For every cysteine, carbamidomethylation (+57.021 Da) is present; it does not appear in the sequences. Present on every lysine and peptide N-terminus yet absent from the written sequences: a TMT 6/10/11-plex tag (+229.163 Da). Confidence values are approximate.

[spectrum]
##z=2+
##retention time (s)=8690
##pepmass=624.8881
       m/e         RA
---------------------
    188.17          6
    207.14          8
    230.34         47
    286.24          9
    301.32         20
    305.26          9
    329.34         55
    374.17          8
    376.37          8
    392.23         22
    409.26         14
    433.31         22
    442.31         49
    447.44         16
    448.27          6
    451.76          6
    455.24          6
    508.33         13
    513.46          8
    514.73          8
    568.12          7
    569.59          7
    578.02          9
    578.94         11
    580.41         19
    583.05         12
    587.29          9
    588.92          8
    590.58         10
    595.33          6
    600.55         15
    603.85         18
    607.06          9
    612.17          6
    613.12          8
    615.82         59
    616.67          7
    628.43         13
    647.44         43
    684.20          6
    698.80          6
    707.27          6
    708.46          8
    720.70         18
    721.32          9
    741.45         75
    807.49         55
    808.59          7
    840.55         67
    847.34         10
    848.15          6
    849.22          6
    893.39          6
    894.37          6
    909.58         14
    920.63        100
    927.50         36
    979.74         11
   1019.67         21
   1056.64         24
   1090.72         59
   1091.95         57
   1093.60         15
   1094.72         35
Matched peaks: 409.26: y3 | 508.33: y4 | 807.49: y6 | 920.63: y7 | 329.34: b1 | 442.31: b2 | 628.43: b3 | 741.45: b4 | 840.55: b5 | 927.50: b6 | 392.23: y3-NH3 | 451.76: y7-H2O^2 | 909.58: b6-H2O | 1056.64: b7-H2O | 301.32: a1 | 600.55: a3 | 615.82: precursor-H2O^2 | 808.59: y6 M+1
Putative peptide: VLWLVSFR
Confidence in the match: 0.99
Formula: C59[13C]4H98N13[15N]O12; Error: +1.9 ppm; Intensity explained: 50%; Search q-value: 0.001; Species: Paratrimastix pyriformis

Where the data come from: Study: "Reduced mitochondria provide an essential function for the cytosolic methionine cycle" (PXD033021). Species: Paratrimastix pyriformis. Differential centrifugation fractions (9 pellets plus cytosol); SP3 trypsin digestion; TMT10plex labelling; pooled and high-pH reversed-phase fractionated into 8 fractions; nanoLC on 50 cm EASY-Spray column, Orbitrap Fusion SPS-MS3. Sample details: material: cells; tmt channels: differential centrifugation subcellular fractions (LOPIT). Digestion protease: trypsin. Data were collected with CID fragmentation on Orbitrap Fusion. MS2 resolution: low (0.5 m/z tolerance).